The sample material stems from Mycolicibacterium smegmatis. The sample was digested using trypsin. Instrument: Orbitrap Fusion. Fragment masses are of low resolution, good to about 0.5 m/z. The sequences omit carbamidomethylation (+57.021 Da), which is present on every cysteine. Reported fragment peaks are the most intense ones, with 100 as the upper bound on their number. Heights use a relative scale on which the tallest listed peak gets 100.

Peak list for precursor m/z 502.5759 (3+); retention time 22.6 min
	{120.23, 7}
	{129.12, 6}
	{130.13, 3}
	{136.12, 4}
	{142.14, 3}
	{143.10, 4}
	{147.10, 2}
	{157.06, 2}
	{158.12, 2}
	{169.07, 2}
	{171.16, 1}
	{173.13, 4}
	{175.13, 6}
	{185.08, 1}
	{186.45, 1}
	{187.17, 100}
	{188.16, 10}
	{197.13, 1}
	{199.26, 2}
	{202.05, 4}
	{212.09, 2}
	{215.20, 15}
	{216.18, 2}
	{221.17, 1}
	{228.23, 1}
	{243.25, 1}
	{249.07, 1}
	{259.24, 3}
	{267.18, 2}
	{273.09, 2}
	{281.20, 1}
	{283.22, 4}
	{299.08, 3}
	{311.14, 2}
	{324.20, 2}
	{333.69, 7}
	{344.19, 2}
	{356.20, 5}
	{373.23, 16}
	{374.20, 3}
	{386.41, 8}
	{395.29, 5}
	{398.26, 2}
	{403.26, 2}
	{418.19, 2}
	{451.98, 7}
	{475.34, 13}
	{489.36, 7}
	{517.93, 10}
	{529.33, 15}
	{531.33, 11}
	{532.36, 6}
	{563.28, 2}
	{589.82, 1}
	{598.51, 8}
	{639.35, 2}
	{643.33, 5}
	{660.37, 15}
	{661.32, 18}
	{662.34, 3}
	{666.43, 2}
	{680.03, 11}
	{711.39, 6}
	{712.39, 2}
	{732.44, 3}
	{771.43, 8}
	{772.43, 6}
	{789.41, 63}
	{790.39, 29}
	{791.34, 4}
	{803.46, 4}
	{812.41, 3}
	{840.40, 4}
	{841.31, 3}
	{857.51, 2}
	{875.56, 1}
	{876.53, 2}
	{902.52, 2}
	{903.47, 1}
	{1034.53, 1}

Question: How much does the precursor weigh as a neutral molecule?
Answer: The expression (m/z − 1.00728) × 3 evaluates to 1504.706 Da.

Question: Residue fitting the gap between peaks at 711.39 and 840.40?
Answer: The spacing comes out at 129.01. That corresponds to glutamate (E), residue mass 129.04.

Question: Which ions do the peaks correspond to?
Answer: {"187.17": "y3++", "373.23": "y3+", "529.33": "y5+", "680.03": "y11++", "517.93": "b8++", "598.51": "y10++", "489.36": "b7++", "333.69": "y6++", "175.13": "y1+", "711.39": "b5+", "136.12": "Imm-Y", "840.40": "b6+", "283.22": "a2+", "374.20": "y3+ iso1", "841.31": "b6+ iso1", "398.26": "y7++", "712.39": "b5+ iso1"}

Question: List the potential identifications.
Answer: FYERDEHGVPTR
Confidence: 99%

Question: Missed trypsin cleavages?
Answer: Uncut after R4; total 1.

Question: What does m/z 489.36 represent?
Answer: Assignment for m/z 489.36: b7++, i.e. the first 7 residues (FYERDEH), charge 2+.

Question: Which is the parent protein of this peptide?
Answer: glycogen phosphorylase (MSMEG_4915, A0R1Y2), residues 677 to 688.

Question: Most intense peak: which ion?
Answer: That's y3++ at m/z 187.17, in other words the last 3 residues (PTR), charge 2+.